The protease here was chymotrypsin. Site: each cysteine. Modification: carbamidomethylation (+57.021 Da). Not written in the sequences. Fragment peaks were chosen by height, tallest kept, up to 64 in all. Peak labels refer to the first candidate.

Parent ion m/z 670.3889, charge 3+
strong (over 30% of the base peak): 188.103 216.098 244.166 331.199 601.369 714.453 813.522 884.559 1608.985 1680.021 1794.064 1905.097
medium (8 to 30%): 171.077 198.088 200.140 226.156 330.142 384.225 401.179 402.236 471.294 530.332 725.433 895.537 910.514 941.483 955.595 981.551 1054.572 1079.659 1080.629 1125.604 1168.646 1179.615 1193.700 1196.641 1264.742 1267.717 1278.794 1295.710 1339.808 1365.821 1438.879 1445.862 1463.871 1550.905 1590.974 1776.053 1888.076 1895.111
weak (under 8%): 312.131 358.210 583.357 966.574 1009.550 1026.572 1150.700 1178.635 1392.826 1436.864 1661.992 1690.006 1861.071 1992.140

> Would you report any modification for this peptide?
No modifications to list.

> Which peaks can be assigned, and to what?
244.166	y2
331.199	y3
402.236	y4
530.332	y5
601.369	y6
714.453	y7
813.522	y8
884.559	y9
955.595	y10
1339.808	y13
1438.879	y14
1608.985	y16
1680.021	y17
1794.064	y18
1895.111	y19
216.098	b2
330.142	b3
401.179	b4
941.483	b9
1054.572	b10
1125.604	b11
1196.641	b12
1295.710	b13
226.156	y2-H2O
384.225	y4-H2O
583.357	y6-H2O
1590.974	y16-H2O
1776.053	y18-H2O
198.088	b2-H2O
312.131	b3-H2O
1178.635	b12-H2O
1179.615	b12-NH3
188.103	a2
1026.572	a10
1168.646	a12
1267.717	a13
200.140	internal AK
358.210	internal AKAS

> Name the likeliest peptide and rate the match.
1) NTNAGIVRDLAAVIAKASPK (confidence 0.99)

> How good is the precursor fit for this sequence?
Computed m/z 670.3883, giving +1.0 ppm error.